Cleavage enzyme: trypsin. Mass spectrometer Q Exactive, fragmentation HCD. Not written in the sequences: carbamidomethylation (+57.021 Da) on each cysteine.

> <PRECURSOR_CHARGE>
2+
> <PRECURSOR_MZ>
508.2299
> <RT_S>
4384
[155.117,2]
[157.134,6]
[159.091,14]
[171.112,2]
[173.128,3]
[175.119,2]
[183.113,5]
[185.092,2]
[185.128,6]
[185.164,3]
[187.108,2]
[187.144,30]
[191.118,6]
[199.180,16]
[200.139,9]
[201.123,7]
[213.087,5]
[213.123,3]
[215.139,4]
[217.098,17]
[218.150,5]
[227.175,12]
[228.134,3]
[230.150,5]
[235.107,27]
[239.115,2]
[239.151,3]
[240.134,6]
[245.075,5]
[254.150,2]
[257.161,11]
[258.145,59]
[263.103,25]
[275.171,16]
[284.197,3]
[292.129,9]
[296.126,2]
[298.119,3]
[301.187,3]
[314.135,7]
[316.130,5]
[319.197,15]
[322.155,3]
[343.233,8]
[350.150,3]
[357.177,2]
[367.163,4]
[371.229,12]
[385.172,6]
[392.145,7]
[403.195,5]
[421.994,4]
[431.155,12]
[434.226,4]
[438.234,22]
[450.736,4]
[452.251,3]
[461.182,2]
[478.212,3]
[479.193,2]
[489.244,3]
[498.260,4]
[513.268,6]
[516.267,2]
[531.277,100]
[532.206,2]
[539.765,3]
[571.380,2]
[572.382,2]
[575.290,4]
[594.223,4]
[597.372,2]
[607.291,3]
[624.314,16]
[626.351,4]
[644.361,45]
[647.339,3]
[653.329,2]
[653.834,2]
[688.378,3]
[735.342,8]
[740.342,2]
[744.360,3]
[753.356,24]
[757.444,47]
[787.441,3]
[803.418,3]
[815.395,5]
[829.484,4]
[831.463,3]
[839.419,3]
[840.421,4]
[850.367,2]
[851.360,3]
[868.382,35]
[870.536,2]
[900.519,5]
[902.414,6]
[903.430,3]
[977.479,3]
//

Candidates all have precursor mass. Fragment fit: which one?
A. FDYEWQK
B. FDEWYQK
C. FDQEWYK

B
Match counts for b and y ions: 4 for A, 7 for B and 3 for C.

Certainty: secure
Ion assignments:
258.145  y2-NH3
868.382  y6
235.107  a2
263.103  b2
753.356  y5
438.234  y3
624.314  y4
275.171  y2
159.091  W immonium
431.155  int(DEW)
257.161  y2-H2O
735.342  y5-H2O
392.145  b3
594.223  int(DEWY)
478.212  int(WYQ)
851.360  y6-NH3
607.291  y4-NH3
479.193  int(EWY)
461.182  int(EWY-H2O)
850.367  y6-H2O